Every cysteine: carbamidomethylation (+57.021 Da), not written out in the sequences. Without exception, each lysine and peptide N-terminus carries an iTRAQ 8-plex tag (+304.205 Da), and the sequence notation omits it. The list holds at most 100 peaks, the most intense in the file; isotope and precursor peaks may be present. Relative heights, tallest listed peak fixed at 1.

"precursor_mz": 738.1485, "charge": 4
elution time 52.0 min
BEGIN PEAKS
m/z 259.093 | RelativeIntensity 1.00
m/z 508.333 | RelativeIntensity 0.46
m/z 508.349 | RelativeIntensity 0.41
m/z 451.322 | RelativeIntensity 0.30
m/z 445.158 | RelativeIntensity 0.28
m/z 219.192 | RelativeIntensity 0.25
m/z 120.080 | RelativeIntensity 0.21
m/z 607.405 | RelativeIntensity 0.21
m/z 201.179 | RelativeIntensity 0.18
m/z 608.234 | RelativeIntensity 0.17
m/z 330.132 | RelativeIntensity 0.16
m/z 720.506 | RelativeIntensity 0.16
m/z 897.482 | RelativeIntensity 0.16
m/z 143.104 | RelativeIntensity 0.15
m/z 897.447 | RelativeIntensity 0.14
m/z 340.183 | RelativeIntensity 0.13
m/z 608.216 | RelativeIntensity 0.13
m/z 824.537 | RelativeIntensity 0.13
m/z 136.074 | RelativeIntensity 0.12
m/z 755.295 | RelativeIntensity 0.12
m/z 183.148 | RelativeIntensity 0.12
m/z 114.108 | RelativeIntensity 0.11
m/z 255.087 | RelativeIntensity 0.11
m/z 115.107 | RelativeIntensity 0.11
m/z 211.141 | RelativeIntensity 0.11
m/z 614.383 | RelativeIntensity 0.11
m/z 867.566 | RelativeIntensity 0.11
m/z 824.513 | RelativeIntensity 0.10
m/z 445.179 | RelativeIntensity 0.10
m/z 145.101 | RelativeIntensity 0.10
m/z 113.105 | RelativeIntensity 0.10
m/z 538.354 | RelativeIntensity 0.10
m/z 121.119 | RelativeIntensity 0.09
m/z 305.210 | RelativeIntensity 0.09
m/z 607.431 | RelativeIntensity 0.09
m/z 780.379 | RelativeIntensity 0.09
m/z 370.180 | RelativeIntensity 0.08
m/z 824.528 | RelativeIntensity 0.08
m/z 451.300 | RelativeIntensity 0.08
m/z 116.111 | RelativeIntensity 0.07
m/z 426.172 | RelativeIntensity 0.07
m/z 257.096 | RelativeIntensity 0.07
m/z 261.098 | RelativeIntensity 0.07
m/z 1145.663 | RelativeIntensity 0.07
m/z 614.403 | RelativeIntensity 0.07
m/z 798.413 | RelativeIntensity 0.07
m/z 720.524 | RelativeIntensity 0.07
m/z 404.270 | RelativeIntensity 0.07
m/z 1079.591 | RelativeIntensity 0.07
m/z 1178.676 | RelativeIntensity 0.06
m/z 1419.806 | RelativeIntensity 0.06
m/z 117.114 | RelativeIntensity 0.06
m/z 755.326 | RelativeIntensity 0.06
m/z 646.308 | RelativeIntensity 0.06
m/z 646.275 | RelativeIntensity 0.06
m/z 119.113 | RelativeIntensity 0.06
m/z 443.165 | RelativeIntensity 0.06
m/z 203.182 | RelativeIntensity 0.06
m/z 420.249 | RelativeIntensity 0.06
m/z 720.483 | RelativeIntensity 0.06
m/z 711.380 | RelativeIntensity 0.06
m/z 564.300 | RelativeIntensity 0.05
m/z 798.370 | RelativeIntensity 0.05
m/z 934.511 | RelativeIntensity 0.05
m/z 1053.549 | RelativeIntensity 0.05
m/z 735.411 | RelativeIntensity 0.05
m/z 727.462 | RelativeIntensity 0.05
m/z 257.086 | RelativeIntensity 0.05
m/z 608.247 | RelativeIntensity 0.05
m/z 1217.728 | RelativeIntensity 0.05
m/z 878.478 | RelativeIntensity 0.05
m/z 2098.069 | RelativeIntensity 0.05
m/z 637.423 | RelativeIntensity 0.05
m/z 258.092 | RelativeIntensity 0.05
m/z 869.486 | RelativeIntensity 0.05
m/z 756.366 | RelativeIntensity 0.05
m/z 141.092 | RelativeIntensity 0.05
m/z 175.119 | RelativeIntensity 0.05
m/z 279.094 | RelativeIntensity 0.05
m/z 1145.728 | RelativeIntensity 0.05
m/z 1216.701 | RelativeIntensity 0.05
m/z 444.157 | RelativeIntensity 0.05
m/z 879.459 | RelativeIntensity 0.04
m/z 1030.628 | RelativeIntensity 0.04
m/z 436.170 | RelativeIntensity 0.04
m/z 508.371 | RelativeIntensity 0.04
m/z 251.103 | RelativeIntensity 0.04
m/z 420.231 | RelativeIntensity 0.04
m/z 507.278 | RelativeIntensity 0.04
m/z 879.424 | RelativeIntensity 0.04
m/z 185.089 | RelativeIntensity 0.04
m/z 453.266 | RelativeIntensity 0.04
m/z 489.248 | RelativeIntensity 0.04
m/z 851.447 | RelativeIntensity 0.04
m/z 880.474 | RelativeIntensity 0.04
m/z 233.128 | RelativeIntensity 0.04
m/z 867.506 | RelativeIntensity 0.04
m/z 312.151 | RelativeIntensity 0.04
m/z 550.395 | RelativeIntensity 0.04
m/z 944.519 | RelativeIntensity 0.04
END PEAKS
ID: N(+0.98)SGFSVPLEIMPSGQFEPLYK (fairly confident)
Precursor error: +6.6 ppm
Bonds covered: 11 of 20
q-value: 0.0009
Precursor neutral mass: 2948.565 Da
Stretches of unproven order: P7-M11, P12-E17
Peaks accounted for: reporter ion (113.105), reporter ion (114.108), reporter ion (115.107), reporter ion (116.111), reporter ion (117.114), reporter ion (119.113), reporter ion (121.119), immonium Y (136.074), b1 (420.249), y1 (451.322), b2 (507.278), b3 (564.300), y2 (614.383), b4 (711.380), y3 (727.462), y10++ (735.411), b5-H2O (780.379), b5 (798.413), y4 (824.513), b6-H2O (879.459), b6 (897.447)

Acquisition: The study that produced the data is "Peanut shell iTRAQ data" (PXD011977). Sample origin: Arachis hypogaea. Conditions of this sample: run type: fraction series; material: shell; extract: high-pH reversed-phase peptide fraction; itraq channels: mixed treatment conditions. Peptides were generated by digestion with trypsin. Data acquired on TripleTOF 5600.